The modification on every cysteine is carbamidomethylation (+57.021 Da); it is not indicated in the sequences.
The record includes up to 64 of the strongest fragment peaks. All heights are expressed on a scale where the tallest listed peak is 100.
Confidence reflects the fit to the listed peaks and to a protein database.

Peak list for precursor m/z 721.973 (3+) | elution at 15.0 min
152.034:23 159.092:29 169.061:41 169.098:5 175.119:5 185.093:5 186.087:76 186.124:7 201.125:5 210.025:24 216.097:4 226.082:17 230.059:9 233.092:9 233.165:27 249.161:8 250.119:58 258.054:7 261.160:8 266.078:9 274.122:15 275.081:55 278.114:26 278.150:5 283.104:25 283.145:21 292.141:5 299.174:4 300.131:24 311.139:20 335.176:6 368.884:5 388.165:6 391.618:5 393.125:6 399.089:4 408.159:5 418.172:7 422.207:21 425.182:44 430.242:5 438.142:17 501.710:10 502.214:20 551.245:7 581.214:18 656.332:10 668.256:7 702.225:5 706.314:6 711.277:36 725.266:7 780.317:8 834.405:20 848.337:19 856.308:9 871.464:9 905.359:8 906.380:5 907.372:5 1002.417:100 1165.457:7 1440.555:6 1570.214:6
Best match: GQNYFICNYVGHCESGMK, 99%
Modifications: only the fixed ones
Chemical formula: C92H134N26O29S3
Share of listed intensity explained: 33%
Bond coverage: 9 of 17
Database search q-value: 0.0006
Interpreted peaks: 169.061 -> b2-17; 186.087 -> b2; 278.150 -> y2; 283.104 -> b3-17; 300.131 -> b3; 335.176 -> y3; 388.165 -> internal ICN; 422.207 -> y4; 425.182 -> internal NYF; 438.142 -> internal CNY; 551.245 -> y5; 706.314 -> b6-17; 711.277 -> y6; 848.337 -> y7; 905.359 -> y8; 906.380 -> b15-18^2

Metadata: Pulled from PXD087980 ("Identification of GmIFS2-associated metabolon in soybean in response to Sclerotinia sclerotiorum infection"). Species of origin: Glycine max. Conditions of this sample: strain: Williams 82; material: stem; genotype: GmIFS2-YFP transgenic; treatment: Sclerotinia sclerotiorum infection; extract: anti-GFP co-immunoprecipitation. Digested with trypsin. Instrument of acquisition: Q Exactive.